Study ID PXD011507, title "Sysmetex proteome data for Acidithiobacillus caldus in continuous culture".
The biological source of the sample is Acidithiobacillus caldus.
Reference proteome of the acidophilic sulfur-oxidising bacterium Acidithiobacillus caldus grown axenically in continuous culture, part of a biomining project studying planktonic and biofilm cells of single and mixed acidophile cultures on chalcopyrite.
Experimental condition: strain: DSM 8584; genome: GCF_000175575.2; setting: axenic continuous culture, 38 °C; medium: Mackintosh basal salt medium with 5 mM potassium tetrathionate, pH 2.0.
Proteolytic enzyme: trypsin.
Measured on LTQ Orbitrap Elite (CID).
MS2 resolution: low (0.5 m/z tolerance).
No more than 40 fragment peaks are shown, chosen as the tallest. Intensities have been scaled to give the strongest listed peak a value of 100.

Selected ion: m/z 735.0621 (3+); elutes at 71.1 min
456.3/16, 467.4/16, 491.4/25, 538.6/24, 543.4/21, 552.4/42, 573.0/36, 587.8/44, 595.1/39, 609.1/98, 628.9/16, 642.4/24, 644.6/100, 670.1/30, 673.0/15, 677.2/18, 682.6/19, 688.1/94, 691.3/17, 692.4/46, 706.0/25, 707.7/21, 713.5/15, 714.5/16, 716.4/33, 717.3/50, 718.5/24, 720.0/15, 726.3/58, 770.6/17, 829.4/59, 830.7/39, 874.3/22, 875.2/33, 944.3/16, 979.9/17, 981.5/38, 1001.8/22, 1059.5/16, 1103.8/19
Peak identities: 456.3 is y4; 543.4 is y5 +S; 642.4 is y6 +V; 491.4 is y9(2+) +PLE; 573.0 is y10(2+) +Y; 688.1 is y12(2+) +TE; 716.4 is b6; 829.4 is b7 +I; 1059.5 is b9 +TE; 717.3 is b12(2+) +YPL; 830.7 is b14(2+) +EV; 874.3 is b15(2+) +S; 979.9 is b17(2+) +PL; 981.5 is y9 or y17(2+)
Proposed peptides:
- LEQPTFITEYPLEVSPLAR, 90%
Modifications: none
Chemical formula: C102H159N23O31
Calculated mass: 2202.1572 Da
Bond coverage: 9 of 18
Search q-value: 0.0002
Protein match: Lysine--tRNA ligase (lysS, A0A1E7YSX5)
Location: 365-383
Organism: Acidithiobacillus caldus
Observed mass: 2202.164 Da
Stretches of unproven order: L1-F6, T8-E9, P11-L12, P16-L17, A18-R19